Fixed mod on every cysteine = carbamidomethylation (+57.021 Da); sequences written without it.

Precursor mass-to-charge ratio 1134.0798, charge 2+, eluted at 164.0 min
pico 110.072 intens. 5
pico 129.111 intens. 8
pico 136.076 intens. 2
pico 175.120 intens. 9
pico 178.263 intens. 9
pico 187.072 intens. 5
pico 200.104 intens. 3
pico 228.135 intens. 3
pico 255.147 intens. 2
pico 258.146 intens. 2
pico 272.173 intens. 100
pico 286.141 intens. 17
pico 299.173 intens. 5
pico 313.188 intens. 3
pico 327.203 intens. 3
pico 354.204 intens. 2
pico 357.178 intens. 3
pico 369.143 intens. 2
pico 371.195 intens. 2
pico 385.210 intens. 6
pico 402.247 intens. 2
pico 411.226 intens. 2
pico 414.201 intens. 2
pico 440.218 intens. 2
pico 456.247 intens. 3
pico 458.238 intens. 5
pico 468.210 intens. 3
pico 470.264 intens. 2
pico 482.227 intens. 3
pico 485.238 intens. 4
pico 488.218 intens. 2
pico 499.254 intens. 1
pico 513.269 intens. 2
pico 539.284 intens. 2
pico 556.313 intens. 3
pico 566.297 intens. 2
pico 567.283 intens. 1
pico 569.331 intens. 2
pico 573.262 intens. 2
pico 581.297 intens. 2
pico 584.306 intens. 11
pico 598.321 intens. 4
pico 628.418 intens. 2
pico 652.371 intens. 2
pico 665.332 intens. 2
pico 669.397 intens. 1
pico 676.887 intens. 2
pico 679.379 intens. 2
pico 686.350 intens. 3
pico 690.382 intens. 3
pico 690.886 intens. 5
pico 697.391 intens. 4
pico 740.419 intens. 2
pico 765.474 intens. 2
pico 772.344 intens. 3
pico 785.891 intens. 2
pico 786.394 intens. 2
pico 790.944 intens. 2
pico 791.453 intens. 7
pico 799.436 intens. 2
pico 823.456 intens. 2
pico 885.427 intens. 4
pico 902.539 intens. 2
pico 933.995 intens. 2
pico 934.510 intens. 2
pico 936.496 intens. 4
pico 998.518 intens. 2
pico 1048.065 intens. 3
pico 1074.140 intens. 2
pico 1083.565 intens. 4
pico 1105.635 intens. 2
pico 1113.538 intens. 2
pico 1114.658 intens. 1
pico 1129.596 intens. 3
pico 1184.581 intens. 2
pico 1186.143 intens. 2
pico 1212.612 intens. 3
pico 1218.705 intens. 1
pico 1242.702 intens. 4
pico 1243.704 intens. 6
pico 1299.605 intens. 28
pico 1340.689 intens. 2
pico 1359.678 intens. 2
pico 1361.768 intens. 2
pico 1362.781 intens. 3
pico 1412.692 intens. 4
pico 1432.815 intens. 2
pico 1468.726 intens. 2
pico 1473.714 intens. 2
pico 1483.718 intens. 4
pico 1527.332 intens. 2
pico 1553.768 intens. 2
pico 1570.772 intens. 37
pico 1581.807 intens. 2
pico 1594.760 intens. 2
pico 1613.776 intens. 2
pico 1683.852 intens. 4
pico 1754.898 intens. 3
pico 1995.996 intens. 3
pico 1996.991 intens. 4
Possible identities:
#1 GEVVQALPNFEFHILDADPR, probability 99%
Modified residues: none; Chemical formula: C103H155N27O31; Precursor mass error: +3.0 ppm; From protein: Hemolysin protein (RHE_CH00373, Q2KD91); Residues: 321-340; Organism: Rhizobium etli; Observed mass: 2266.145 Da
Assigned peaks:
imm H: 110.072
y1+: 175.120
b2+: 187.072
QA internal: 200.104
VQ internal: 228.135
y2-NH3+: 255.147
a3+: 258.146
y2+: 272.173
b3+: 286.141
VQA internal: 299.173
QAL internal: 313.188
VVQ internal: 327.203
b4+: 385.210
EVVQ internal: 456.247
y4+: 458.238
PNFE internal: 488.218
b5+: 513.269
a6+: 556.313
b6-H2O+: 566.297
b6-NH3+: 567.283
y5+: 573.262
b6+: 584.306
a7+: 669.397
b7-H2O+: 679.379
y6+: 686.350
b7+: 697.391
PNFEFH internal: 772.344
y13++: 785.891
y13++ iso1: 786.394
y7+: 799.436
y8+: 936.496
y9+: 1083.565
y10+: 1212.612
y11+: 1359.678
b13+: 1468.726
y12+: 1473.714
y13+: 1570.772
b14+: 1581.807
y14+: 1683.852
y15+: 1754.898
b18+: 1995.996
b18+ iso1: 1996.991

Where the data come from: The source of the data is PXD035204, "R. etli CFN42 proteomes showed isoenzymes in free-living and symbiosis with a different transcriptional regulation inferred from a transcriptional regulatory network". Sample: Rhizobium etli CFN 42. Experimental condition: strain: CFN42; material: bacteroids from root nodules; setting: symbiosis with Phaseolus vulgaris; time: 18 days post-inoculation. Proteolysis was carried out with trypsin. The fragmentation method was HCD, and the measurements were made on LTQ.